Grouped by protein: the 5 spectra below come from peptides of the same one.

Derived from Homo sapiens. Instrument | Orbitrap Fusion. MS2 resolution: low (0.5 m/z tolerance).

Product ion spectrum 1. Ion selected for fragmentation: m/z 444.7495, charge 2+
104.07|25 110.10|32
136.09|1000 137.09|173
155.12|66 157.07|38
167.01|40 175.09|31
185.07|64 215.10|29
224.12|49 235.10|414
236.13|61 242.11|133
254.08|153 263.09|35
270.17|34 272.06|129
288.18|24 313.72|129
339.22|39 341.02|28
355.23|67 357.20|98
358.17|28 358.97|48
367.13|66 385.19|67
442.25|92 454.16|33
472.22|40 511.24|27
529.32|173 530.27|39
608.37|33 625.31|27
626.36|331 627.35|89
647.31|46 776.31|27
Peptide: VYPSSLSK[Label:13C(6)15N(2)] (confident)
Ion assignments:
104.07|25 [unassigned] 110.10|32 [unassigned]
136.09|1000 [immonium Y] 137.09|173 [unassigned]
155.12|66 [y1] 157.07|38 [unassigned]
167.01|40 [unassigned] 175.09|31 [unassigned]
185.07|64 [unassigned] 215.10|29 [unassigned]
224.12|49 [y2-H2O] 235.10|414 [a2]
236.13|61 [unassigned] 242.11|133 [y2]
254.08|153 [unassigned] 263.09|35 [b2]
270.17|34 [unassigned] 272.06|129 [unassigned]
288.18|24 [unassigned] 313.72|129 [y6++]
339.22|39 [unassigned] 341.02|28 [unassigned]
355.23|67 [y3] 357.20|98 [unassigned]
358.17|28 [unassigned] 358.97|48 [unassigned]
367.13|66 [unassigned] 385.19|67 [unassigned]
442.25|92 [y4] 454.16|33 [unassigned]
472.22|40 [unassigned] 511.24|27 [y5-H2O]
529.32|173 [y5] 530.27|39 [y5 isotope]
608.37|33 [y6-H2O] 625.31|27 [unassigned]
626.36|331 [y6] 627.35|89 [y6 isotope]
647.31|46 [b6] 776.31|27 [unassigned]

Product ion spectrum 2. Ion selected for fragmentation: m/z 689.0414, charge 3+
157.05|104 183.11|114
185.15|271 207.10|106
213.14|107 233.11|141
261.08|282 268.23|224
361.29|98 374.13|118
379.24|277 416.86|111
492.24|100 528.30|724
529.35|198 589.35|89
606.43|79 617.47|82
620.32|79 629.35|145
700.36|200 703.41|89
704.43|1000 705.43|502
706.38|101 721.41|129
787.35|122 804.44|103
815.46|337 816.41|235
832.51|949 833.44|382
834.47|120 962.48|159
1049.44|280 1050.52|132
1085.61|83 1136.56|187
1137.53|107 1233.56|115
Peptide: VIR[Label:13C(6)15N(4)]PLDQPSSFDATPYIK[Label:13C(6)15N(2)] (confident)
Ion assignments:
157.05|104 [unassigned] 183.11|114 [unassigned]
185.15|271 [a2] 207.10|106 [unassigned]
213.14|107 [b2] 233.11|141 [unassigned]
261.08|282 [unassigned] 268.23|224 [y2]
361.29|98 [b3-H2O] 374.13|118 [unassigned]
379.24|277 [b3] 416.86|111 [b7++]
492.24|100 [unassigned] 528.30|724 [y4]
529.35|198 [y4 isotope] 589.35|89 [b5]
606.43|79 [unassigned] 617.47|82 [y11++]
620.32|79 [unassigned] 629.35|145 [y5]
700.36|200 [y6] 703.41|89 [unassigned]
704.43|1000 [b6] 705.43|502 [b6 isotope]
706.38|101 [unassigned] 721.41|129 [unassigned]
787.35|122 [unassigned] 804.44|103 [a7]
815.46|337 [y7] 816.41|235 [unassigned]
832.51|949 [b7] 833.44|382 [b7 isotope]
834.47|120 [unassigned] 962.48|159 [y8]
1049.44|280 [y9] 1050.52|132 [y9 isotope]
1085.61|83 [b10-H2O] 1136.56|187 [y10]
1137.53|107 [y10 isotope] 1233.56|115 [y11]

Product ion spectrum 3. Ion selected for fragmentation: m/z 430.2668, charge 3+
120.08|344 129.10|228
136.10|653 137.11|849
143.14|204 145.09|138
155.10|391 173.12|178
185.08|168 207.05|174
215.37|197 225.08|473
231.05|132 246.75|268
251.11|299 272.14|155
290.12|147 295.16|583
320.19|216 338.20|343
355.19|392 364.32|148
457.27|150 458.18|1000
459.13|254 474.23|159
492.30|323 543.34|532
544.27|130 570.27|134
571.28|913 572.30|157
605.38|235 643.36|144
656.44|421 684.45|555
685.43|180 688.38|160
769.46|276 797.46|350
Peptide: R[Label:13C(6)15N(4)]QYLLLHSLK[Label:13C(6)15N(2)] (confident)
Ion assignments:
120.08|344 [unassigned] 129.10|228 [unassigned]
136.10|653 [immonium Y] 137.11|849 [y1-H2O]
143.14|204 [unassigned] 145.09|138 [unassigned]
155.10|391 [y1] 173.12|178 [unassigned]
185.08|168 [unassigned] 207.05|174 [unassigned]
215.37|197 [unassigned] 225.08|473 [unassigned]
231.05|132 [unassigned] 246.75|268 [y4++]
251.11|299 [unassigned] 272.14|155 [unassigned]
290.12|147 [unassigned] 295.16|583 [b2]
320.19|216 [unassigned] 338.20|343 [y3-NH3]
355.19|392 [y3] 364.32|148 [unassigned]
457.27|150 [unassigned] 458.18|1000 [b3]
459.13|254 [b3 isotope] 474.23|159 [y4-H2O]
492.30|323 [y4] 543.34|532 [unassigned]
544.27|130 [unassigned] 570.27|134 [unassigned]
571.28|913 [b4] 572.30|157 [b4 isotope]
605.38|235 [y5] 643.36|144 [unassigned]
656.44|421 [unassigned] 684.45|555 [b5]
685.43|180 [b5 isotope] 688.38|160 [unassigned]
769.46|276 [unassigned] 797.46|350 [b6]

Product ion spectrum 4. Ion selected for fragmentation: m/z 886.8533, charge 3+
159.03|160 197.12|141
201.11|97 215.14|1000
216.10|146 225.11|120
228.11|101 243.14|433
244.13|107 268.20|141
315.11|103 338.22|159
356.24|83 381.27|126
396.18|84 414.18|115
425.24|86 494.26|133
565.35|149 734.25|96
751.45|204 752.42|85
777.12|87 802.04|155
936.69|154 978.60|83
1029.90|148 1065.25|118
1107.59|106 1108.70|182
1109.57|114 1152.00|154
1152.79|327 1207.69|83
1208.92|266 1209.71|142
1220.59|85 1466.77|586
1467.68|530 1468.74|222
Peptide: EIISSASVVGLK[Label:13C(6)15N(2)]PYVENIWALLLK[Label:13C(6)15N(2)] (confident)
Ion assignments:
159.03|160 [immonium W] 197.12|141 [unassigned]
201.11|97 [unassigned] 215.14|1000 [a2]
216.10|146 [unassigned] 225.11|120 [b2-H2O]
228.11|101 [unassigned] 243.14|433 [b2]
244.13|107 [unassigned] 268.20|141 [y2]
315.11|103 [unassigned] 338.22|159 [b3-H2O]
356.24|83 [b3] 381.27|126 [y3]
396.18|84 [unassigned] 414.18|115 [unassigned]
425.24|86 [b4-H2O] 494.26|133 [y4]
565.35|149 [y5] 734.25|96 [y12++]
751.45|204 [y6] 752.42|85 [y6 isotope]
777.12|87 [unassigned] 802.04|155 [y13++]
936.69|154 [y16++] 978.60|83 [y8]
1029.90|148 [y18++] 1065.25|118 [y19++]
1107.59|106 [y9] 1108.70|182 [y20++]
1109.57|114 [unassigned] 1152.00|154 [y21++]
1152.79|327 [unassigned] 1207.69|83 [unassigned]
1208.92|266 [y22++] 1209.71|142 [unassigned]
1220.59|85 [unassigned] 1466.77|586 [y12]
1467.68|530 [y12 isotope] 1468.74|222 [unassigned]

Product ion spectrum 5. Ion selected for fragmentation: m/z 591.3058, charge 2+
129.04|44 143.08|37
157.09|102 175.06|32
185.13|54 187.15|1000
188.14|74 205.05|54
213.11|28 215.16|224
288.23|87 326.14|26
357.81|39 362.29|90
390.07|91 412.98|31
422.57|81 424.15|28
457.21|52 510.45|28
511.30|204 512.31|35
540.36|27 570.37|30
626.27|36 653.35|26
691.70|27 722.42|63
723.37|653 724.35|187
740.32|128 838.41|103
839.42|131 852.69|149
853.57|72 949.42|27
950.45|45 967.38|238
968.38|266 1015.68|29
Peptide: TLEDPDLNVR[Label:13C(6)15N(4)] (confident)
Ion assignments:
129.04|44 [unassigned] 143.08|37 [unassigned]
157.09|102 [unassigned] 175.06|32 [unassigned]
185.13|54 [y1] 187.15|1000 [a2]
188.14|74 [unassigned] 205.05|54 [unassigned]
213.11|28 [unassigned] 215.16|224 [b2]
288.23|87 [unassigned] 326.14|26 [b3-H2O]
357.81|39 [unassigned] 362.29|90 [y6++]
390.07|91 [unassigned] 412.98|31 [unassigned]
422.57|81 [unassigned] 424.15|28 [unassigned]
457.21|52 [unassigned] 510.45|28 [unassigned]
511.30|204 [y4] 512.31|35 [y4 isotope]
540.36|27 [unassigned] 570.37|30 [unassigned]
626.27|36 [y5] 653.35|26 [b6-H2O]
691.70|27 [unassigned] 722.42|63 [unassigned]
723.37|653 [y6] 724.35|187 [y6 isotope]
740.32|128 [unassigned] 838.41|103 [y7]
839.42|131 [unassigned] 852.69|149 [unassigned]
853.57|72 [unassigned] 949.42|27 [y8-H2O]
950.45|45 [y8-NH3] 967.38|238 [y8]
968.38|266 [unassigned] 1015.68|29 [unassigned]

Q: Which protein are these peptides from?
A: Cullin-associated NEDD8-dissociated protein 1 (CAND1, Q86VP6).

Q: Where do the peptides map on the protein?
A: VIRPLDQPSSFDATPYIK (549-566), VYPSSLSK (722-729), RQYLLLHSLK (905-914), EIISSASVVGLKPYVENIWALLLK (915-938), TLEDPDLNVR (1014-1023).

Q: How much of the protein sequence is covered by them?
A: Coverage by residue: 70 of 1230 (6%).